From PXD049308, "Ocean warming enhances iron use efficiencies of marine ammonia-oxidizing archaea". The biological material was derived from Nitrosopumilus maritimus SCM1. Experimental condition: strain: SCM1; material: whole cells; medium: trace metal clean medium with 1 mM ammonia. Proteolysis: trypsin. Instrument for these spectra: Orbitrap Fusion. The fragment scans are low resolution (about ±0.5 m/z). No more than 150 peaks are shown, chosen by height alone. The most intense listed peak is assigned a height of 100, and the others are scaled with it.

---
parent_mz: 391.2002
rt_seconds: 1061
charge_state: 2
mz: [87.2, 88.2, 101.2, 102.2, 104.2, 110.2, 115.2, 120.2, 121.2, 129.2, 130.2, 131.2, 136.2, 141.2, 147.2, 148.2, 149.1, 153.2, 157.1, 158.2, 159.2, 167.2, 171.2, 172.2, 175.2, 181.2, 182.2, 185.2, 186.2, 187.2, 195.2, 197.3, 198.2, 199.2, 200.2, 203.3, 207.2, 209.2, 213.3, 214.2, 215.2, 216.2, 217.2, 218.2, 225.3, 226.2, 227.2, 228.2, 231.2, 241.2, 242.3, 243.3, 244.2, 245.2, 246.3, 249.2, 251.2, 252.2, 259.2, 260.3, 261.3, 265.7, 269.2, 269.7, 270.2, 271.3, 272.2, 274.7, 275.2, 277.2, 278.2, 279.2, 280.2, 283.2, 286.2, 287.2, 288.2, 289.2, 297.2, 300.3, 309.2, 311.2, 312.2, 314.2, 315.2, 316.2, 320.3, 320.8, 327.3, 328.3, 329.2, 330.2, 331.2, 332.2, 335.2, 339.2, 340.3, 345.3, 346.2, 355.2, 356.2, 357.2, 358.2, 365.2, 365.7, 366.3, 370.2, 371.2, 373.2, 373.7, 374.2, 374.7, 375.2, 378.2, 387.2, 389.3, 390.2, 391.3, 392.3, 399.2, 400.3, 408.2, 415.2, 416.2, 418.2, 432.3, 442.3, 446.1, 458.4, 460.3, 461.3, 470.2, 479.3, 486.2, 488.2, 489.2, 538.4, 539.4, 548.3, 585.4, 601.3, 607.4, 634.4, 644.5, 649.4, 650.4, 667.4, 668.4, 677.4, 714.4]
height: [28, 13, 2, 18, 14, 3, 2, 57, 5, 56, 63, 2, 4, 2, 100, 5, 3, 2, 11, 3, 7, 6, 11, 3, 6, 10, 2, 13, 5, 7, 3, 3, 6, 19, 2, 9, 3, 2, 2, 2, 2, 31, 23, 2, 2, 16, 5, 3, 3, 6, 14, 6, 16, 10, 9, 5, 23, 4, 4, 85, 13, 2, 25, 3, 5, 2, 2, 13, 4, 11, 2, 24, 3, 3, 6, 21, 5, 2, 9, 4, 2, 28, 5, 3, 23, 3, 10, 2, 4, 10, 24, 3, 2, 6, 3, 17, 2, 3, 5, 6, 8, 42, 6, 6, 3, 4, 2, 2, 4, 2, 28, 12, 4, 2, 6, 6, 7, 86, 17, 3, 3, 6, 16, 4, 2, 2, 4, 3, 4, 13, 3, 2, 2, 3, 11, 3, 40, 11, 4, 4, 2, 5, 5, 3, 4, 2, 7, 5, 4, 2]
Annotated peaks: 147.2 y1, 244.2 y2, 538.4 b5, 129.2 y1-H2O, 226.2 y2-H2O, 460.3 y4-H2O, 286.2 b3-H2O, 120.2 immonium F, 539.4 b5 isotope
Match: MTASFPK
How sure: 0.85
Molecular formula: C35H56N8O10S | Explained intensity: 21% | Backbone bonds with an ion: 2 of 6 | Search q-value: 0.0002 | Source protein: UbiD family decarboxylase (Nmar_0555, A9A238) | Location: 111-117 | Protein's organism: Nitrosopumilus maritimus | Measured neutral mass: 780.386 Da | Order not fixed by the main ion series: M1-F5